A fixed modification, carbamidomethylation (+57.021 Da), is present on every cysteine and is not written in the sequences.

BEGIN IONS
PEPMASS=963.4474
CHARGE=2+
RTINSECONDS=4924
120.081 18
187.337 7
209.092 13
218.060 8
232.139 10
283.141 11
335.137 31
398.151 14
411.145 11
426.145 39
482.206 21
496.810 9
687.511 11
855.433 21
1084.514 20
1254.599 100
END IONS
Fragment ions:
- y2 +GR, 232.14
- y7, 855.43
- y9 +ND, 1084.51
- y11 +GL, 1254.60
- b2 +[Gln->pyro-Glu]-QP, 209.09
- b4 +GC, 426.15
- a4, 398.15
- int(GC), 218.06
- imm(F), 120.08
Top hit: [Gln->pyro-Glu]-QPGCFVGLNDEFFSIGR
Estimated confidence: very likely, 90%
Elemental formula: C87H124N22O26S
Calculated monoisotopic mass: 1924.8778 Da
Error: +1.3 ppm
Bond coverage: 6 of 16
Neutral mass: 1924.880 Da
Order taken from the database: Q1-P2, G3-C4, F5-V6, G7-L8, N9-D10, E11-I15, G16-R17

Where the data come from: Sample conditions: organism: Treponema pedis; material: cell pellet. Proteins were cut into peptides with trypsin. Run on Q Exactive.